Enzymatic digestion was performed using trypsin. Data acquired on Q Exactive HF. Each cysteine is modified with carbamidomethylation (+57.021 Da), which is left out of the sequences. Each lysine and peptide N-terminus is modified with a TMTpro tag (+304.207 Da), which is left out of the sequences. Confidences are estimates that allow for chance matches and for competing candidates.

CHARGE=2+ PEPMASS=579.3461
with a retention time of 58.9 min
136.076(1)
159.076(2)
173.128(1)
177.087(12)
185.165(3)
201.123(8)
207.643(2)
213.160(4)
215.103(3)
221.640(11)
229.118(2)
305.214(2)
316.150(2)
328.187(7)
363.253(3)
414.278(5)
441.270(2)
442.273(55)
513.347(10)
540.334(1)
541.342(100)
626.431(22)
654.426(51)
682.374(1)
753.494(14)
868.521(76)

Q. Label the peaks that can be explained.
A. 177.087: y2, 442.273: b1, 541.342: b2, 654.426: b3, 753.494: b4, 868.521: b5, 159.076: y2-18, 414.278: a1, 513.347: a2, 626.431: a3, 173.128: int LS-28, 185.165: int VI-28, 201.123: int LS, 213.160: int VI, 215.103: int VD, 229.118: int DL, 316.150: int DLS, 328.187: int IVD, 441.270: int IVDL, 305.214: tag ion

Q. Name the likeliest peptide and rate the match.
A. HVIVDLSA (very strong)

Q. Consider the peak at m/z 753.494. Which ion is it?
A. You are looking at b4 at m/z 753.494, which corresponds to the first 4 residues (HVIV), charge 1+.